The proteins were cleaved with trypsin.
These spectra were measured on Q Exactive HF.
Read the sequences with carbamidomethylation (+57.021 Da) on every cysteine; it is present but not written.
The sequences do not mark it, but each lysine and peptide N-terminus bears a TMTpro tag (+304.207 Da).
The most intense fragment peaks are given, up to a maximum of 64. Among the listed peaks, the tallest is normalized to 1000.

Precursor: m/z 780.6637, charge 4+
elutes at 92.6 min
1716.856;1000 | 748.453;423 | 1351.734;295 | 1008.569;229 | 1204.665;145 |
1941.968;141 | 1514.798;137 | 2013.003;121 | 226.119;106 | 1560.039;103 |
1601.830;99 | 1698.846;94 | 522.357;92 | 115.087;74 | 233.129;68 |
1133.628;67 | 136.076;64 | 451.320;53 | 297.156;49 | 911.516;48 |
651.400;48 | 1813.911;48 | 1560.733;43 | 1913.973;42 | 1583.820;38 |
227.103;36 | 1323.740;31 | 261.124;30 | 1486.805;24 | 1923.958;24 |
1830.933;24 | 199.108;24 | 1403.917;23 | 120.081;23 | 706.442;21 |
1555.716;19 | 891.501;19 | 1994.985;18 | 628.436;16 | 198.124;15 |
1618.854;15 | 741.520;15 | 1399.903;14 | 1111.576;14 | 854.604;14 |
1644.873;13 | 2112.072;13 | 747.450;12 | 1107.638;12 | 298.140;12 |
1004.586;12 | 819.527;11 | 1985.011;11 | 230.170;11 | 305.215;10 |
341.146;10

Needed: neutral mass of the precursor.
The expression (m/z − 1.00728) × 4 evaluates to 3118.626 Da.

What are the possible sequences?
{"RGPFELEAFYSDPQAVPYPEAK": "99%"}

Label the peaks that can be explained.
Imm-F	120.081
Imm-Y	136.076
internal PQ-CO	198.124
internal PE-CO	199.108
internal PQ	226.119
internal PE	227.103
internal PY-CO	233.129
internal PY	261.124
internal PQA	297.156
internal PEA	298.140
whole tag	305.215
internal DPQ	341.146
y1	451.320
y2	522.357
y3	651.400
y4	748.453
b5	891.501
y5	911.516
b6	1004.586
y6	1008.569
y7	1107.638
b7	1133.628
b8	1204.665
a9	1323.740
b9	1351.734
a10	1486.805
b10	1514.798
b11-H2O	1583.820
b11	1601.830
b12-H2O	1698.846
b12	1716.856
b13	1813.911
a14	1913.973
b14-H2O	1923.958
b14	1941.968
a15	1985.011
b15-H2O	1994.985
b15	2013.003
b16	2112.072